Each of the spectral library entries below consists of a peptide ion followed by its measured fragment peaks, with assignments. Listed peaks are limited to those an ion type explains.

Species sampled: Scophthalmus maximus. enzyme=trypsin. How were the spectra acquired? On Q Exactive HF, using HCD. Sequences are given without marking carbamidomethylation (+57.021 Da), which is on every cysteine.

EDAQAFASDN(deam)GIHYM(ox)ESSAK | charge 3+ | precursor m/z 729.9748
120.081 240 immonium F
129.102 422 y1-H2O
136.075 111 immonium Y
147.113 300 y1
172.109 128 AQ-CO internal
191.118 184 AF-CO internal
200.103 507 AQ internal
218.152 130 y2
219.112 162 AF internal
227.068 140 b2-H2O
245.078 399 b2
271.141 143 AQA internal
298.105 340 b3-H2O
315.131 294 DAQ internal
316.115 152 b3
392.216 142 y4
426.163 428 b4-H2O
444.173 199 b4
497.201 249 b5-H2O
515.213 138 b5
569.766 250 y10++
627.277 379 y11++
668.301 133 y6
684.791 374 y12++
696.310 405 y13-CH4SO++
728.309 846 y13++
731.827 295 y14-CH4SO++
754.820 210 y14-H2O++
763.826 999 y14++
805.364 277 y15-CH4SO++
805.864 302 y15-CH4SO++ 13C
831.355 202 y7
837.358 822 y15++
840.887 250 y16-CH4SO++
872.880 881 y16++
968.427 302 y8
1074.522 180 y10-CH4SO
1138.526 195 y10
Confidence: very strong

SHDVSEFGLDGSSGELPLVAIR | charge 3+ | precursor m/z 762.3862
110.072 105 immonium H
120.081 223 immonium F
159.077 45 GE-CO internal
175.119 106 y1
183.149 64 LP-CO internal
187.071 42 GE internal
201.124 119 LD-CO internal
211.143 50 LP internal
225.099 71 b2
229.119 81 LD internal
274.106 49 SGE internal
286.139 42 GLD internal
334.727 221 y6++
340.126 81 b3
359.241 126 y3
391.269 39 y7++
439.196 97 b4
458.311 83 y4
526.226 52 b5
637.259 48 b6-H2O
655.269 98 b6
668.444 999 y6
756.712 45 precursor-NH3+++
774.339 41 a7
781.528 225 y7
802.344 133 b7
859.358 260 b8
910.570 108 y8
914.965 48 y18-H2O++
944.452 43 a9
967.595 293 y9
972.441 163 b9
1054.629 227 y10
1087.479 63 b10
1141.668 60 y11
1198.692 62 y12
Confidence: very strong

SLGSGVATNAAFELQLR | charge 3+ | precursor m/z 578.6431
120.081 999 immonium F
173.128 625 a2
175.119 298 y1
201.123 249 b2
287.136 72 ATN internal
288.204 295 y2
416.259 115 y3
529.348 299 y4
573.306 131 y10-NH3++
658.387 276 y5
769.381 112 b9-H2O
787.409 108 b9
805.459 645 y6
876.498 252 y7
947.521 123 y8
1061.582 133 y9
1233.661 92 y11
Confidence: very strong

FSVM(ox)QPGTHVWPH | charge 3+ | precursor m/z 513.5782
110.071 147 immonium H
120.081 999 immonium F
156.077 229 y1
159.092 122 immonium W
207.113 265 a2
235.108 146 b2
253.129 271 y2
338.180 90 THV internal
435.546 56 y11+++
439.206 70 y3
465.732 189 y8++
520.757 90 y9-H2O++
521.249 158 y9-NH3++
603.279 168 y10++
652.815 53 y11++
678.335 100 PGTHVW internal
696.333 65 y12++
930.457 294 y8
1041.498 65 y9-NH3
Confidence: very strong